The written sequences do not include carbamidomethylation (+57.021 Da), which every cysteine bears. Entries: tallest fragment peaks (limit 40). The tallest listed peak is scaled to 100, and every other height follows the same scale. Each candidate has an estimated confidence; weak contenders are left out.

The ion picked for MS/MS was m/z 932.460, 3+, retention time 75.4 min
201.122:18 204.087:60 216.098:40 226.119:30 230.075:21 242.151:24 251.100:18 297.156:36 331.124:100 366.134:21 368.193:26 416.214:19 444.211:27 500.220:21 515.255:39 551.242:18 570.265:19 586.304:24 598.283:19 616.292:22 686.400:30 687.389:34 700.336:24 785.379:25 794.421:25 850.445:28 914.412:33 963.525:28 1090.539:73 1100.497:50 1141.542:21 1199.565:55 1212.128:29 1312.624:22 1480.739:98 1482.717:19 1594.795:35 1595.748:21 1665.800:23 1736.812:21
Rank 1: SQDLATPQAFAANPAIVWEFYHYR
Certainty: 0.99
Formula: C131H183N33O36
Theoretical neutral mass: 2794.3503 Da
Matched intensity: 57%
Bonds covered: 13 of 23
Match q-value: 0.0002
Organism: Psylliodes chrysocephalus
Neutral mass: 2794.358 Da
Residues the ladder does not order: S1-Q2, P7-A11, P14-A15, F20-R24
Labelled peaks:
331.124: b3
1480.739: y11
1090.539: y18++
1199.565: y8
1100.497: y7
216.098: b2
515.255: b5
297.156: internal PQA
1594.795: y12
914.412: y6
226.119: internal PQ
444.211: b4
785.379: y5
1665.800: y13
1312.624: y9
616.292: b6
598.283: b6-H2O
416.214: a4

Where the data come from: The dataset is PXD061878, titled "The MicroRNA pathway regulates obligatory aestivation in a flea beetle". The material is from Psylliodes chrysocephalus. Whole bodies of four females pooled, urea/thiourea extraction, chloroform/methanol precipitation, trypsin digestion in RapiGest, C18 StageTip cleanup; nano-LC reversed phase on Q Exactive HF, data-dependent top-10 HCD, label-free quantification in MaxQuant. Experimental condition: material: whole body, adult females (pool of 4). Enzymatic digestion was performed using trypsin. Fragmentation method: HCD.